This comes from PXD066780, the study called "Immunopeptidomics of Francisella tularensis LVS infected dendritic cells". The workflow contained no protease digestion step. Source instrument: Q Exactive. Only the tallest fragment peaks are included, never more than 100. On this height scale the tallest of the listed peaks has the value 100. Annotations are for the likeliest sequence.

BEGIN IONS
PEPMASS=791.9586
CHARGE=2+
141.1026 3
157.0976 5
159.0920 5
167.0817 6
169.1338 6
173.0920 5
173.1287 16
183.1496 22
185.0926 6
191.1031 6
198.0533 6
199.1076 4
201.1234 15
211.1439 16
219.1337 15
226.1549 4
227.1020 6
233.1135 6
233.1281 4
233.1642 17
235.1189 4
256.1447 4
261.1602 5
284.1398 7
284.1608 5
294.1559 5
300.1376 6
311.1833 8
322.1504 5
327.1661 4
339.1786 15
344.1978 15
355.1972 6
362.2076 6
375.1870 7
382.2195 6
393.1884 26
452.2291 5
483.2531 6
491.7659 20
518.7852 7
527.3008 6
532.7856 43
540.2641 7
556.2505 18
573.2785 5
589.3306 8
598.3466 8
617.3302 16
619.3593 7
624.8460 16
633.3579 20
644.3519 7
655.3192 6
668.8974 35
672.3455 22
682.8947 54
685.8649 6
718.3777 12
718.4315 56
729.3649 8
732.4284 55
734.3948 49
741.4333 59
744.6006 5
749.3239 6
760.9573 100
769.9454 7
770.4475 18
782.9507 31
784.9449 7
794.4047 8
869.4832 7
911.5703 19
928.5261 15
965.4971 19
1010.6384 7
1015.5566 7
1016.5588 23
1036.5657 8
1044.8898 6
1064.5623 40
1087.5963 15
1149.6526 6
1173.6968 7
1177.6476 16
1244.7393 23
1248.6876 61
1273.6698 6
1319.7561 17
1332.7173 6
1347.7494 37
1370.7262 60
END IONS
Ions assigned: 1248.6876 -> b12-NH3 | 732.4284 -> b14++ | 682.8947 -> b13++ | 532.7856 -> b10-NH3++ | 1064.5623 -> b10-NH3 | 1347.7494 -> b13-NH3 | 782.9507 -> precursor-H2O++ | 393.1884 -> b4-NH3 | 1244.7393 -> y12 | 672.3455 -> b6 | 633.3579 -> b12++ | 491.7659 -> b9++ | 911.5703 -> y9 | 965.4971 -> b9-NH3 | 556.2505 -> b5-NH3 | 1177.6476 -> b11-NH3 | 624.8460 -> b12-NH3++ | 339.1786 -> b3 | 201.1234 -> y2-H2O | 219.1337 -> y2 | 729.3649 -> b7 | 311.1833 -> a3 | 589.3306 -> b11-NH3++ | 644.3519 -> a6 | 1010.6384 -> y10 | 1173.6968 -> y11 | 655.3192 -> b6-NH3 | 483.2531 -> b9-NH3++ | 322.1504 -> b3-NH3 | 573.2785 -> b5 | 157.0976 -> int. VG
Proposed peptide: (pyro)-QARAYVGPRVLAVVT [almost certain]
Elemental formula: C72H119N21O19
Calculated monoisotopic mass: 1581.8991 Da
Intensity explained: 44%
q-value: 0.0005
Taxon: Mus musculus
Precursor neutral mass: 1581.903 Da